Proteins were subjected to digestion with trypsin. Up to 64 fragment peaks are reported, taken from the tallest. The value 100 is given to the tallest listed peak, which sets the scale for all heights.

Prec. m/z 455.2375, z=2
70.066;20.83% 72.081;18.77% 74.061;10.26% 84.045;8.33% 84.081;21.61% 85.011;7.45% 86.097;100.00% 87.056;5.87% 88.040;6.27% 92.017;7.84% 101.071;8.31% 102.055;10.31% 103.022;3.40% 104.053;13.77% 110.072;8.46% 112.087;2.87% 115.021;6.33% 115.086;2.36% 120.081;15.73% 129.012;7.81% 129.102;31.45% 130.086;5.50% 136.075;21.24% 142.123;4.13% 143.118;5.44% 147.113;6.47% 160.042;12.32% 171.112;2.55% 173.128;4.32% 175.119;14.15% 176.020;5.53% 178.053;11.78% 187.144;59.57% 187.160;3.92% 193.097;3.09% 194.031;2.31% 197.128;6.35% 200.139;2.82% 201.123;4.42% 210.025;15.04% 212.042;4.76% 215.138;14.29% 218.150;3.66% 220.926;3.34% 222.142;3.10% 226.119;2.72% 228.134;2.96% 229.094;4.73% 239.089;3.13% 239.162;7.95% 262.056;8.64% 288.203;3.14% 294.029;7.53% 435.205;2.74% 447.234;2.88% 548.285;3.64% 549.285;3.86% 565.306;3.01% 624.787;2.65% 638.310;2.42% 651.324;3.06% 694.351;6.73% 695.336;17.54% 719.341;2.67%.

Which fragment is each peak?
86.097 [immonium L/I], 187.144 [a2+], 129.102 [y1-H2O+], 84.081 [immonium K-NH3], 695.336 [y7+], 120.081 [immonium F], 215.138 [b2+], 102.055 [immonium E], 74.061 [a1+], 84.045 [immonium E-H2O], 147.113 [y1+], 197.128 [b2-H2O+], 130.086 [y1-NH3+], 201.123 [y2-NH3+], 218.150 [y2+], 200.139 [y2-H2O+], 638.310 [y6+]

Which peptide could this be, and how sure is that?
TLGEGSFAK
Probability: 95%
Other candidates: none close